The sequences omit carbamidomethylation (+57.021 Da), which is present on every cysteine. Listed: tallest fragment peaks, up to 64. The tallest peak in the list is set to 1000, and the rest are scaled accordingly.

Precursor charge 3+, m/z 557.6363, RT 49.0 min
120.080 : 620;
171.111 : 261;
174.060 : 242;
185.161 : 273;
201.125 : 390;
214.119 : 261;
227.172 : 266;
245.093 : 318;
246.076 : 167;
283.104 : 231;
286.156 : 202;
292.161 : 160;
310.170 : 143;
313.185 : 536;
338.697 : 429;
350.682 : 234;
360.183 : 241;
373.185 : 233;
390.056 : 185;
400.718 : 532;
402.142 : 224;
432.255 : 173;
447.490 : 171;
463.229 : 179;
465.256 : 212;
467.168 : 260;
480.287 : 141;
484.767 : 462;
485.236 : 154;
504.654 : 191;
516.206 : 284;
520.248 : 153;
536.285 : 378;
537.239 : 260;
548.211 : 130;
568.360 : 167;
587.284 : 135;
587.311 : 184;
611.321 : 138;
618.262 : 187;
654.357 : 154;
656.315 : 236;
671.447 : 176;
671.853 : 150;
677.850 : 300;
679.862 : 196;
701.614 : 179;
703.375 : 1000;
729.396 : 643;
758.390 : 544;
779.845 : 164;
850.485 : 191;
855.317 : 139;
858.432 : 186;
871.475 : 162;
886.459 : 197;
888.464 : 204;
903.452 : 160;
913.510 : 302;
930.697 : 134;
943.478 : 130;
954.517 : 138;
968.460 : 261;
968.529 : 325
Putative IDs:
1) (+43.01)-GLVDKFPLFMAVYK, fairly high
Error: -1.9 ppm; Explained intensity: 36%; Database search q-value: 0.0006; Source protein: Glycerol-3-phosphate dehydrogenase [NAD(+)], cytoplasmic (GPD1, P21695); Taxon: Homo sapiens; Residues whose order the peaks leave open: G1-L2, D4-F6, M10-K14
Peak annotations: b6 = 703.375; y12^2+ = 729.396; immonium F = 120.080; y6 = 758.390; b3 = 313.185; b7^2+ = 400.718; y8^2+ = 484.767; y8 = 968.529; b8 = 913.510; b2 = 214.119; y11^2+ = 679.862; b10-H2O^2+ = 587.311; y7 = 871.475; y5 = 611.321

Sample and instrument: Source species: Homo sapiens. enzyme=trypsin. Mass spectrometer used: 6550 iFunnel Q-TOF LC/MS.